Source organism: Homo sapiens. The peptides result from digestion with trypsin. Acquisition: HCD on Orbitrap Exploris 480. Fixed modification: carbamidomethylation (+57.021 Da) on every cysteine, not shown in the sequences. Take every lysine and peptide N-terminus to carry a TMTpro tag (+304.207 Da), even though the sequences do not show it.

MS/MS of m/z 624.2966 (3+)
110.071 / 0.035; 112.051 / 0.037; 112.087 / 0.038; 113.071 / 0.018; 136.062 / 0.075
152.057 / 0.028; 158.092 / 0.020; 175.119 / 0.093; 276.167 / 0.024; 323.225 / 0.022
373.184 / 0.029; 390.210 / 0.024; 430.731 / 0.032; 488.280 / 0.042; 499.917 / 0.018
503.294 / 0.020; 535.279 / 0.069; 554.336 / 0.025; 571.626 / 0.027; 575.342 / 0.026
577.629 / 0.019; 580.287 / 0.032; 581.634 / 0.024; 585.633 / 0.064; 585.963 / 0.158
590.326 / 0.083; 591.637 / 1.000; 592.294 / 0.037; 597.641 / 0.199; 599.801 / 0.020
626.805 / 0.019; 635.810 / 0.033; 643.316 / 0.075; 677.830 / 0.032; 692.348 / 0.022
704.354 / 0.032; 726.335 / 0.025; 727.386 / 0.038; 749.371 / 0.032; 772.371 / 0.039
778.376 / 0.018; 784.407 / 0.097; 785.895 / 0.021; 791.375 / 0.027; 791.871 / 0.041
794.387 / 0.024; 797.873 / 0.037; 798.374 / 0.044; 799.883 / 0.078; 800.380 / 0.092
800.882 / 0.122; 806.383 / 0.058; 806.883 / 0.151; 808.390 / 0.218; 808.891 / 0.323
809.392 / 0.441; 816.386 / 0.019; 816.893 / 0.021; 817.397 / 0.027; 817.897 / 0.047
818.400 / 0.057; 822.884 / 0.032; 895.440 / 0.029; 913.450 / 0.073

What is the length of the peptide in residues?
It has 13 residues.

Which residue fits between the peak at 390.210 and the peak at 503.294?
A residue mass of 113.084, that of leucine or isoleucine (L/I), matches the observed gap of 113.084.

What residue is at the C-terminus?
Arginine (R)

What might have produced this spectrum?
{"NS[Phospho]SEREGHSINTR": "very high"}

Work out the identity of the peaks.
ion	m/z
precursor-H3PO4+++	591.637
y7	784.407
y1	175.119
y5	590.326
y11++	643.316
y8	913.450
y9++	535.279
b2-H3PO4	488.280
y6	727.386
R-NH3 immonium	112.087
b8-H3PO4++	592.294
H immonium	110.071
b9-H3PO4++	635.810
b4-H3PO4	704.354
b5-H3PO4++	430.731
y12-H3PO4++	677.830
b11-H3PO4++	749.371
y3-NH3	373.184
y8-H2O	895.440
y3	390.210
y2	276.167
b10-H3PO4++	692.348
y1-NH3	158.092
y10++	599.801
y4	503.294

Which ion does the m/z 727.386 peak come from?
m/z 727.386 = y6; the last 6 residues (HSINTR), charge 1+.